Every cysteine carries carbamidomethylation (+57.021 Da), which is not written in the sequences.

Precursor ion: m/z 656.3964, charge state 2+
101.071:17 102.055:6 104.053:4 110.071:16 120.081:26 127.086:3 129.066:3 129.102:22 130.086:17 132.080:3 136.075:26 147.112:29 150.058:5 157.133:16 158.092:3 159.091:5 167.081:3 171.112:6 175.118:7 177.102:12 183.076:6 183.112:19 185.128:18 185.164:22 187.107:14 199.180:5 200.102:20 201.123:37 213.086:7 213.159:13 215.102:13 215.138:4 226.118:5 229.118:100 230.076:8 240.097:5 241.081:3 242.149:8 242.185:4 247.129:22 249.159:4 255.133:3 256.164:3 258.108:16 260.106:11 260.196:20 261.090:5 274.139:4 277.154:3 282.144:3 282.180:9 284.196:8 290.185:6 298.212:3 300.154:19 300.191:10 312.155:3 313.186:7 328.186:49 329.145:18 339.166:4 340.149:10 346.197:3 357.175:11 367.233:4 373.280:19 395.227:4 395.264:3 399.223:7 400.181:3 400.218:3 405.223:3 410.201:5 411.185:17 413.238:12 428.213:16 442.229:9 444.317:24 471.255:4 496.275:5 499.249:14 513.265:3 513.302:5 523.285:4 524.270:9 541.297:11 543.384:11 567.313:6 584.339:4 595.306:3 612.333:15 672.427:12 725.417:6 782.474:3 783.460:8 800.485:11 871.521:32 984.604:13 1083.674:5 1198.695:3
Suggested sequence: LDVLAQEVALLK
Confidence: 0.99
PTMs: none
Monoisotopic mass: 1310.7810 Da
Error: -2.1 ppm
Intensity explained: 51%
Backbone bonds with an ion: 11 of 11
Precursor neutral mass: 1310.778 Da
Order not shown by the fragments: none
Peak identities:
101.071	Q immonium
102.055	E immonium
129.102	y1-H2O
130.086	y1-NH3
147.112	y1
201.123	a2
229.118	b2
242.185	y2-H2O
260.196	y2
282.144	internal EVA-H2O
284.196	internal VLA
298.212	internal ALL
300.154	internal EVA
300.191	a3
313.186	internal LAQ
328.186	b3
329.145	internal AQE
339.166	internal QEV-H2O
357.175	internal QEV
373.280	y3
399.223	internal DVLA
413.238	internal EVAL
428.213	internal AQEV
442.229	internal LAQE
444.317	y4
543.384	y5
672.427	y6
782.474	y7-H2O
783.460	y7-NH3
800.485	y7
871.521	y8
984.604	y9
1083.674	y10
1198.695	y11

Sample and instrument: Taxon: Rattus norvegicus. Recorded for this sample: method: nanoLC-MS/MS, data-dependent acquisition, label-free. Enzyme: trypsin.